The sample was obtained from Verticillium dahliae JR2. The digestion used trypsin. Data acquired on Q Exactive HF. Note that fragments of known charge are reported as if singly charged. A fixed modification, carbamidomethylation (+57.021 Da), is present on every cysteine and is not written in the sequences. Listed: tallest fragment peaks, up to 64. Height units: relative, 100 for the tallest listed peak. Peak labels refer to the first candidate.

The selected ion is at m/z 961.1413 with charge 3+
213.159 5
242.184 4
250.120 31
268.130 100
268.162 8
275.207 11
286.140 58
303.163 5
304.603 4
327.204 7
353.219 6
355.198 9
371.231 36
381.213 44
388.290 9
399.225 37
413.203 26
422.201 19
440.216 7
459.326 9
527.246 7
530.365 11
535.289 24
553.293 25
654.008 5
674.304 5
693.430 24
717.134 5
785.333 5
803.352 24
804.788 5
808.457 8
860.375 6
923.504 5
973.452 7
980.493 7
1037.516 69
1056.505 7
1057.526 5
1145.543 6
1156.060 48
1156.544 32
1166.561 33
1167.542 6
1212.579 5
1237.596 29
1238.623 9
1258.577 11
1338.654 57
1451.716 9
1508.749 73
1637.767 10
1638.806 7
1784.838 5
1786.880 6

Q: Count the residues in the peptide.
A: 28 amino acid residues.

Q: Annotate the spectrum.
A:
275.207 y(2) +KK
388.290 y(3) +L
459.326 y(4) +A
530.365 y(5) +A
693.430 y(6) +Y
808.457 y(7) +D
980.493 y(9) +GD
1037.516 y(10) +G
1166.561 y(11) +E
1237.596 y(12) +A
1338.654 y(13) +T
1451.716 y(14) +L
1508.749 y(15) +G
1637.767 y(16) +E
1784.838 y(17) +F
1156.060 y(22)²⁺
1212.579 y(23)²⁺ +I
440.216 b(5)-H2O
553.293 b(6)-H2O
242.184 internal-LK
268.130 internal-PST-H2O
286.140 internal-PST
413.203 internal-PSID
527.246 internal-PSIDN

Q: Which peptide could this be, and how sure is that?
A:
#1 TAPSTIPSIDNFEGLTAEGGDDYAALKK (0.99)

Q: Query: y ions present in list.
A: y2, y3, y4, y5, y6, y7, y9, y10, y11, y12, y13, y14, y15, y16, y17, y22 and y23.